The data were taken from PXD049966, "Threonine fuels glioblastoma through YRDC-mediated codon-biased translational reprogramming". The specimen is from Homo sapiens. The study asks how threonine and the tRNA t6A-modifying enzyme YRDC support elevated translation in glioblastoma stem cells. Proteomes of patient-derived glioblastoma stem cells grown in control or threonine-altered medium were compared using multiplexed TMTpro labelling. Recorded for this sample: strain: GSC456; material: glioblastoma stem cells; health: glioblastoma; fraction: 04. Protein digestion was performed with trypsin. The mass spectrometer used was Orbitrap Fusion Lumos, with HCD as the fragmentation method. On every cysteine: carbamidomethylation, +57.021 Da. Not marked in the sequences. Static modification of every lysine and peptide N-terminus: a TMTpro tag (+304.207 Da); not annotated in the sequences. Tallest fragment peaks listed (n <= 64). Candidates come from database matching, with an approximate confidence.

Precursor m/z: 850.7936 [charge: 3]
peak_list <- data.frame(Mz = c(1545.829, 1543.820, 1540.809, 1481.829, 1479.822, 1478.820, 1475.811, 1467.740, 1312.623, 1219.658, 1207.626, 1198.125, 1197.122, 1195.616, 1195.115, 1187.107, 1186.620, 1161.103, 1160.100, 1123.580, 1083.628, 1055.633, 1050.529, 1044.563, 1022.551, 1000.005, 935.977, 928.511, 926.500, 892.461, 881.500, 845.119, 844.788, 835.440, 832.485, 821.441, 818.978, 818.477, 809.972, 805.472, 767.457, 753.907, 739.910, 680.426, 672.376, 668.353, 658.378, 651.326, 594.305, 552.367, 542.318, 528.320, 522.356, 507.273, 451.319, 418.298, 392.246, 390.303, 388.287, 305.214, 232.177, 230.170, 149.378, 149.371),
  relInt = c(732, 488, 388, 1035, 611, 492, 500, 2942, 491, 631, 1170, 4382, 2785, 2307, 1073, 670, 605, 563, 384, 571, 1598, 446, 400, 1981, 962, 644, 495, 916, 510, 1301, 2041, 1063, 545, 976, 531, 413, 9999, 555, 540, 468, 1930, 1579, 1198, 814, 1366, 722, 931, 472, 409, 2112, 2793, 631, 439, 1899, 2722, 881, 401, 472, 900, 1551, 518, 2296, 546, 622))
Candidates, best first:
* SDSGKPYYYNSQTK (99%)
Chemical formula: C96[13C]21H179N21[15N]6O35
Calculated monoisotopic mass: 2549.3584 Da
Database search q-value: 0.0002
Source protein: Pre-mRNA-processing factor 40 homolog A (PRPF40A, O75400)
Position in protein: 192-205
Precursor neutral mass: 2549.359 Da
Residues the ladder does not order: P6-Y7
Marked peaks:
mz,ion
305.21,tag ion
392.25,b1
451.32,y1
507.27,b2
542.32,b5²⁺
552.37,y2
594.31,b3
651.33,b4
672.38,b7²⁺
680.43,y3
753.91,b8²⁺
767.46,y4
835.44,b9²⁺
844.79,parent-H2O³⁺
845.12,parent-NH3³⁺
881.50,y5
892.46,b10²⁺
935.98,b11²⁺
1000.01,b12²⁺
1022.55,y12²⁺
1044.56,y6
1050.53,b13²⁺
1055.63,a5
1083.63,b5
1207.63,y7
1467.74,y9